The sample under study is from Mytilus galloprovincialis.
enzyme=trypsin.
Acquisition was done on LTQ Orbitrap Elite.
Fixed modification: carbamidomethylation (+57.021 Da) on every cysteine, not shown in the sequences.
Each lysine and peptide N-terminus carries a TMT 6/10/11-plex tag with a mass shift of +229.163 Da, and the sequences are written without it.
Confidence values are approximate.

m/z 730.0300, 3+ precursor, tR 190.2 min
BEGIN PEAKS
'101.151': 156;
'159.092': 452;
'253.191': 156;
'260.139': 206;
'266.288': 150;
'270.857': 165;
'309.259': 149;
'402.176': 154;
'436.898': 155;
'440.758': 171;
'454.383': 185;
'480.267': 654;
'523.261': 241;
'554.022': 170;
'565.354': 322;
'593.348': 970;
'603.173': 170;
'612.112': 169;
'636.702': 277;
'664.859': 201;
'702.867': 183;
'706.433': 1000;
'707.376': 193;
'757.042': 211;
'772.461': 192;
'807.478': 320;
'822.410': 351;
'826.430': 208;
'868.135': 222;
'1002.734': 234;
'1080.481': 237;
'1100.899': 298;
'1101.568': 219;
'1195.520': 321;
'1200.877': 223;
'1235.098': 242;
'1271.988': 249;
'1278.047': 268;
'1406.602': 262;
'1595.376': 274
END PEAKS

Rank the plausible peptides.
SYLITWDEEDAISNFR
Confidence: 99%
Other candidates: -

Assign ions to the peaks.
523.261 -> y4 | 707.376 -> y6 | 822.410 -> y7 | 1080.481 -> y9 | 1195.520 -> y10 | 480.267 -> b2 | 593.348 -> b3 | 706.433 -> b4 | 807.478 -> b5 | 565.354 -> a3 | 159.092 -> immonium W

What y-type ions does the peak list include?
y4, y6, y7, y9 and y10.

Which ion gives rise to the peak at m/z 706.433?
The peak at m/z 706.433 comes from b4, that is, the first 4 residues (SYLI), charge 1+.

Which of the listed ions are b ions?
b2, b3, b4 and b5.

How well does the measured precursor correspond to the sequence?
With a calculated m/z of 730.0302, the error comes to -0.2 ppm.